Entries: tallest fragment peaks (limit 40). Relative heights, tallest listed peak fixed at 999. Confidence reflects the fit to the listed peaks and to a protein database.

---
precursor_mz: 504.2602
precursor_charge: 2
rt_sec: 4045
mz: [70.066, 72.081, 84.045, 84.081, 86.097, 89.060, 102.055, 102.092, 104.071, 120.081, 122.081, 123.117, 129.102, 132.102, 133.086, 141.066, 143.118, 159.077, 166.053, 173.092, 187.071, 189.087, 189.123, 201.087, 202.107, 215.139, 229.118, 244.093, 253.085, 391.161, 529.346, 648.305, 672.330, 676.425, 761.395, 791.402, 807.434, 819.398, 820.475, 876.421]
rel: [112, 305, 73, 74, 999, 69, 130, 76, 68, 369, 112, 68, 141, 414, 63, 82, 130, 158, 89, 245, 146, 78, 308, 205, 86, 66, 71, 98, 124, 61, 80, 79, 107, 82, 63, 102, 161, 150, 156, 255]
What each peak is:
132.102 y1+
189.123 y2+
807.434 y7+
201.087 b2+
672.330 b6+
819.398 b7+
876.421 b8+
173.092 a2+
791.402 a7+
72.081 immonium V
84.045 immonium E-H2O
86.097 immonium L/I
102.055 immonium E
120.081 immonium F
Match: AEERVSFGL (0.99)
PTMs: none; Formula: C44H70N12O15; Intensity explained: 61%; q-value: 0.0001; Measured neutral mass: 1006.506 Da; Order not fixed by the main ion series: A1-E2, E3-S6

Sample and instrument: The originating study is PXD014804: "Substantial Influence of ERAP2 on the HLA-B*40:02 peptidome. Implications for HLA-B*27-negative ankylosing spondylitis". The biological material was derived from Homo sapiens. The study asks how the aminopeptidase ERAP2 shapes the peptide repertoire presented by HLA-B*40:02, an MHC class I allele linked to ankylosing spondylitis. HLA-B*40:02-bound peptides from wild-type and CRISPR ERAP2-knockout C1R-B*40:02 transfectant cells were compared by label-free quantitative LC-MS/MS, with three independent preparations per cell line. Conditions of this sample: strain: HMy2.C1R transfected with HLA-B*40:02; material: B lymphoblastoid cells; extract: HLA class I-bound peptides (W6/32 immunoaffinity, acid elution). Peptides analyzed as is, no protease digest. Acquisition details: instrument Q Exactive, fragmentation HCD.